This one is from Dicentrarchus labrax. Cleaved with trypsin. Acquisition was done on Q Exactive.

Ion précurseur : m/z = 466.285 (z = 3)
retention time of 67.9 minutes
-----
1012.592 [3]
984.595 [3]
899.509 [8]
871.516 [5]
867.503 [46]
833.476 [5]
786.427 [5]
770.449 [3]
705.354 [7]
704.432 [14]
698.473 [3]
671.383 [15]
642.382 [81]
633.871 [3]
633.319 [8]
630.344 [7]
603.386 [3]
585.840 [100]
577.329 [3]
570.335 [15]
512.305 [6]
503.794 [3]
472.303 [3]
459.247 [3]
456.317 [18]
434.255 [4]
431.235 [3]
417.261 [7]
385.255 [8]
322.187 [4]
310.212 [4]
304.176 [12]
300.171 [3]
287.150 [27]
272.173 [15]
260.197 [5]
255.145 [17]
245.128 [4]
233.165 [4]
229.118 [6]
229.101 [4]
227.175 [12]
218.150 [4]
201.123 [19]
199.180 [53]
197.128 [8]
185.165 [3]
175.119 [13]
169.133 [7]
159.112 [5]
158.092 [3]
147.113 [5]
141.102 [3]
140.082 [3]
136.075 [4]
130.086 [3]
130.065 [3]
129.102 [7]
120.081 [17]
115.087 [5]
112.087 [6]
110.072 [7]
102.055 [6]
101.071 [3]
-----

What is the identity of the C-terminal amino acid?
R, that is, arginine.

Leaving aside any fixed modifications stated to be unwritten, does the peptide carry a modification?
None to report.

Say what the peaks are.
175.119 -> y1 +R, 272.173 -> y2 +P, 385.255 -> y3 +L, 570.335 -> y5 +GQ, 671.383 -> y6 +T, 770.449 -> y7 +V, 867.503 -> y8 +P, 434.255 -> y8^2, 512.305 -> y9^2 +R, 585.840 -> y10^2 +F, 642.382 -> y11^2 +L, 227.175 -> b2 +IL, 1012.592 -> b9, 158.092 -> y1-17, 255.145 -> y2-17, 503.794 -> y9-17^2, 577.329 -> y10-17^2, 633.871 -> y11-17^2, 199.180 -> a2, 984.595 -> a9, 169.133 -> int(PV-28), 197.128 -> int(PV), 201.123 -> int(VT), 304.176 -> int(FR), 417.261 -> int(LFR), 101.071 -> imm(Q), 112.087 -> imm(R-17), 120.081 -> imm(F)

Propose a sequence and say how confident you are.
1. ILFRPVTGQLPR (99%)
Likely co-fragmented peptide: VETFPVLK (2+), giving 147.113 -> y1, 229.118 -> b2, 260.197 -> y2, 456.317 -> y4, 603.386 -> y5, 704.432 -> y6, 833.476 -> y7